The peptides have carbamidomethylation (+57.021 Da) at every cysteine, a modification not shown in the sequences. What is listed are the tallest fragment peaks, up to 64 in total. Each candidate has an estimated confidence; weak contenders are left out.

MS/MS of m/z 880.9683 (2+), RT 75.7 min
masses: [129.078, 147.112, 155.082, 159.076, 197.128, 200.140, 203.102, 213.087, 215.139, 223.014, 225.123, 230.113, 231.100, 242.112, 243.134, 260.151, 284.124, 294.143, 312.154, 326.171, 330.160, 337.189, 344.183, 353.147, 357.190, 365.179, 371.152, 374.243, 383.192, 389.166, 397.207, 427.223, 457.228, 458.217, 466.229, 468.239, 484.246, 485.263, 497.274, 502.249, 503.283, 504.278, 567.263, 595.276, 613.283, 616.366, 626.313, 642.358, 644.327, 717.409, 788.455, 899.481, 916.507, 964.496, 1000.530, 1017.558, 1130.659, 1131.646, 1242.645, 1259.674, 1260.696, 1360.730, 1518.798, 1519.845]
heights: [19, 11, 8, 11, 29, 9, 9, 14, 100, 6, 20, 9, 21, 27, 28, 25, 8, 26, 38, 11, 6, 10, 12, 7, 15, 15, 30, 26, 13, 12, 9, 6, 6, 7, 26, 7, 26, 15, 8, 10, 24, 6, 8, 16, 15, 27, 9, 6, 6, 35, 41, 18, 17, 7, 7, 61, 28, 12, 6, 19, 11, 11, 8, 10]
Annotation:
147.112: y1
159.076: internal-SA
215.139: a2
225.123: b2-18
230.113: internal-TQ
243.134: b2
312.154: b3-18
326.171: internal-TEL-18
330.160: b3
344.183: internal-TEL
374.243: y3
383.192: b4-18
389.166: internal-SATE
484.246: b5-18
485.263: y4-18
502.249: b5
503.283: y4
613.283: b6-18
616.366: y5
717.409: y6
788.455: y7
899.481: y8-17
916.507: y8
1000.530: y9-17
1017.558: y9
1130.659: y10
1242.645: y11-17
1259.674: y11
1360.730: y12
1518.798: y14
Plausible peptides:
1. EISATELTQATLENIK [99%]
Elemental formula: C75H129N19O29
Precursor error: +1.0 ppm
Source protein: Glutamyl-tRNA(Gln) amidotransferase subunit A (gatA, Q04M41)
Location: 19-34
Species: Streptococcus pneumoniae

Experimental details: Organisms in this study: Streptococcus pneumoniae TIGR4 and Streptococcus pneumoniae D39. The sample: strain: D39; genotype: wild type; material: cell lysate; extract: size-exclusion fractions 4-5, >10 kDa, SDS-PAGE band. Digested with trypsin. Acquisition instrument: Q Exactive HF.